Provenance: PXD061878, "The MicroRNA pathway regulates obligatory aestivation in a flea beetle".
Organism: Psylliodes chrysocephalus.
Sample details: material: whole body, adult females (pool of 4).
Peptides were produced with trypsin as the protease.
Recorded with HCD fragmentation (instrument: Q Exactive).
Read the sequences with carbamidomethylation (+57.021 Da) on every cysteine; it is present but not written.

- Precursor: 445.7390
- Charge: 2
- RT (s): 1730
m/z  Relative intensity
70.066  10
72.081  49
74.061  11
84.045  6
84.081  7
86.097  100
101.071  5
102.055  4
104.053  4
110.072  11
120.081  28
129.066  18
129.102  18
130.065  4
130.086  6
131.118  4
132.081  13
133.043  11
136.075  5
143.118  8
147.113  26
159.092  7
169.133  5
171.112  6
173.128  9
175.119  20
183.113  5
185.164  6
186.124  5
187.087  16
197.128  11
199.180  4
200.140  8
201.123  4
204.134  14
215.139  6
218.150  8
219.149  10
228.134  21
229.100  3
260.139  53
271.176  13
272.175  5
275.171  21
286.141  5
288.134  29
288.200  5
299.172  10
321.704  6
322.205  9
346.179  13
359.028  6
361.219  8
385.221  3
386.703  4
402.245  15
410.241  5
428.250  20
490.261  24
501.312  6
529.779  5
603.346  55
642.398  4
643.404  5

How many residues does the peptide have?
7 residues.

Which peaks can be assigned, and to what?
| m/z | ion |
|---|---|
| 175.119 | y1 +R |
| 361.219 | y3 +SV |
| 490.261 | y4 +E |
| 603.346 | y5 +I |
| 288.134 | b2 +TW |
| 386.703 | y6-17^2 |
| 74.061 | a1 |
| 260.139 | a2 |
| 72.081 | Imm-V |
| 84.045 | Imm-E-18 |
| 86.097 | Imm-L/I |
| 102.055 | Imm-E |
| 159.092 | Imm-W |

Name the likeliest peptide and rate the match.
1. TWIESVR 0.95

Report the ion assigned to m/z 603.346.
At m/z 603.346 the ion is y5, which denotes the last 5 residues (IESVR), charge 1+.

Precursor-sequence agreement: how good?
The calculated value is m/z 445.7402, and the resulting error is -2.6 ppm.

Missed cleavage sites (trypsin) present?
None.

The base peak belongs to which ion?
The ion Imm-L/I accounts for m/z 86.097: the immonium ion of leucine or isoleucine.